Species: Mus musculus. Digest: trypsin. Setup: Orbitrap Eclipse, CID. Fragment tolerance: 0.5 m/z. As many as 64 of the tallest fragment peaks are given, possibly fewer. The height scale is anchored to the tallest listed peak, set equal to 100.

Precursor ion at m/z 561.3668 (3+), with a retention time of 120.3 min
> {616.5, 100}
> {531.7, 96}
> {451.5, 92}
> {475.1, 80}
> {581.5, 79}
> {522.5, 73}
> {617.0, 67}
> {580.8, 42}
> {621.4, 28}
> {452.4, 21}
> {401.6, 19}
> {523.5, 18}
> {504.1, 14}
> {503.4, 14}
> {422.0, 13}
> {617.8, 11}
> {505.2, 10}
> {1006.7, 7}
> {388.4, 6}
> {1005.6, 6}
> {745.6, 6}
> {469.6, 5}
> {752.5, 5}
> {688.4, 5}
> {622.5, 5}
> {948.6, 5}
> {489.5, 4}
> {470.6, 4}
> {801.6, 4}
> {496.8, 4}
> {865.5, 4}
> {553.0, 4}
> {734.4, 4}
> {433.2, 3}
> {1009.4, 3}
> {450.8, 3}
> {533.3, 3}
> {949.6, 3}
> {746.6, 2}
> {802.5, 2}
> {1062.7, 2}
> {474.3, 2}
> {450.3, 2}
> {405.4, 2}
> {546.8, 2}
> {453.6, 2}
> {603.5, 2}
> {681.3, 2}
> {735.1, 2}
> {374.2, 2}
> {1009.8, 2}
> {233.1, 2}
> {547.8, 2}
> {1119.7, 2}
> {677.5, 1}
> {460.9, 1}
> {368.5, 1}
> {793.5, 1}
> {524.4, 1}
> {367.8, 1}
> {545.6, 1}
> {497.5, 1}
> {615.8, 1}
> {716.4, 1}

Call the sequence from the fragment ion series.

Precursor m/z = 561.3668, charge = 3+, neutral mass = 1681.079 Da.

Here is the y series, read from the C-terminus and starting from water plus a proton (19.018):
y1 451.5: +432.5 = K(+304.21)
y2 522.5: +71.0 = A
y3 621.4: +98.9 = V
y4 734.4: +113.0 = L/I
Subtract the last y ion from the whole peptide (MH+): 947.7 = a gap, left open

The b ions, taken from the N-terminus, build up from a proton (1.007):
b ion 688.4: +687.4 = a gap, left open
b ion 801.6: +113.2 = L/I
b ion 948.6: +147.0 = F

Together the steps give (687.4 Da)LFLVAK[TMTpro], with each open stretch written as its mass. L = Leu or Ile.

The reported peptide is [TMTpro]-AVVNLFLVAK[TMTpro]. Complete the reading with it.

[TMTpro]-AVVN weighs 687.424, for the gap of 687.4.
The peptide's calculated mass is 1681.079 Da.

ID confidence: high, 99%
Labelled peaks: b5^2 (401.6) | y1 (451.5) | y1 iso1 (452.4) | b6^2 (475.1) | y2 (522.5) | y2 iso1 (523.5) | b7^2 (531.7) | b8^2 (580.8) | y3-18 (603.5) | b9^2 (616.5) | y3 (621.4) | y3 iso1 (622.5) | b4 (688.4) | y4 (734.4) | b5 (801.6) | b5 iso1 (802.5) | b6 (948.6) | b6 iso1 (949.6)